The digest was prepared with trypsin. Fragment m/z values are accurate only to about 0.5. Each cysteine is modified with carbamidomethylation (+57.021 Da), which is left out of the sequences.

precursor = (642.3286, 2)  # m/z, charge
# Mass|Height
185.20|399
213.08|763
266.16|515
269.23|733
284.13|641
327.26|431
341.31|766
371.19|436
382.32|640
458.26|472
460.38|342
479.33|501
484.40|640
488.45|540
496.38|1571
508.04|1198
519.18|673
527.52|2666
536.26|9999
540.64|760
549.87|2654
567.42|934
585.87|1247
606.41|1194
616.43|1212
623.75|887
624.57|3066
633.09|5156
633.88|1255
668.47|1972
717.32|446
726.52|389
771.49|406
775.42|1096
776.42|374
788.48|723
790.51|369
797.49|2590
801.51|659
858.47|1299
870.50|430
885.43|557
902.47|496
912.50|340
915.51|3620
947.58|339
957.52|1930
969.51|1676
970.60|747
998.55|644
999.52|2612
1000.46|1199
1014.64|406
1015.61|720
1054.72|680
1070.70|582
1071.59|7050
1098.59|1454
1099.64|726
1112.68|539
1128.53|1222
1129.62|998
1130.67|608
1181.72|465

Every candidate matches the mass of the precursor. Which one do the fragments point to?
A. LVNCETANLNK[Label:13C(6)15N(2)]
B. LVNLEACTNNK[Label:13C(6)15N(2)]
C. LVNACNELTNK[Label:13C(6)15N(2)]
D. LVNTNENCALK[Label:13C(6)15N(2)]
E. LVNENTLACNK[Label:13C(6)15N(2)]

A (LVNCETANLNK[Label:13C(6)15N(2)]).

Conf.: secure
Labelled peaks:
269.23: y2
382.32: y3
496.38: y4
567.42: y5
668.47: y6
797.49: y7
957.52: y8
1071.59: y9
536.26: y9++
585.87: y10++
327.26: b3
616.43: b5
717.32: b6
788.48: b7
902.47: b8
1015.61: b9
1129.62: b10
527.52: y9-H2O++
771.49: b7-NH3
885.43: b8-NH3
998.55: b9-NH3
1112.68: b10-NH3
185.20: a2
633.09: precursor-H2O++
1130.67: b10 M+1